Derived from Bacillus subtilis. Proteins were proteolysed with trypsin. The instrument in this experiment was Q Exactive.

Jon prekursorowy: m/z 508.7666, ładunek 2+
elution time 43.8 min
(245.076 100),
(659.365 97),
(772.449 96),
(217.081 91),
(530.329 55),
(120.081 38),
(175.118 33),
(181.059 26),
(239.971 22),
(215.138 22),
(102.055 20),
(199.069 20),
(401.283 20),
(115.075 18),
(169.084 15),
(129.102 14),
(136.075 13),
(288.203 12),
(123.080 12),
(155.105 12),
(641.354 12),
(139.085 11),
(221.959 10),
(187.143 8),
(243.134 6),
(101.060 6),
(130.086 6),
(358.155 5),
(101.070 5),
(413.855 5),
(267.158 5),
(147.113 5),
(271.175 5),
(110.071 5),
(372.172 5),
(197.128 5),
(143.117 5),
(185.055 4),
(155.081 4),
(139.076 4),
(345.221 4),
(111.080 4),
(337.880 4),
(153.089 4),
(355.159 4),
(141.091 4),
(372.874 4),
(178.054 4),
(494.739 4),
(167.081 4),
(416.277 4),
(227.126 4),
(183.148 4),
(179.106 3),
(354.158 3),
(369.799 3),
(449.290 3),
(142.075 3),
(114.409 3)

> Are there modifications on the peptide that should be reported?
No reportable modification.

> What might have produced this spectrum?
  DELEELLR (0.99)

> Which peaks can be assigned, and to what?
Imm-E = 102.055 | y1 = 175.118 | int(EL-28) = 215.138 | a2 = 217.081 | int(EL) = 243.134 | b2 = 245.076 | y2-17 = 271.175 | y2 = 288.203 | b3 = 358.155 | int(ELE) = 372.172 | y3 = 401.283 | y4 = 530.329 | y5-18 = 641.354 | y5 = 659.365 | y6 = 772.449

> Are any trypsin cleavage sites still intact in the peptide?
No missed sites.

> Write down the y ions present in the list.
y1, y2, y3, y4, y5 and y6.

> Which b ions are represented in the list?
b2 and b3.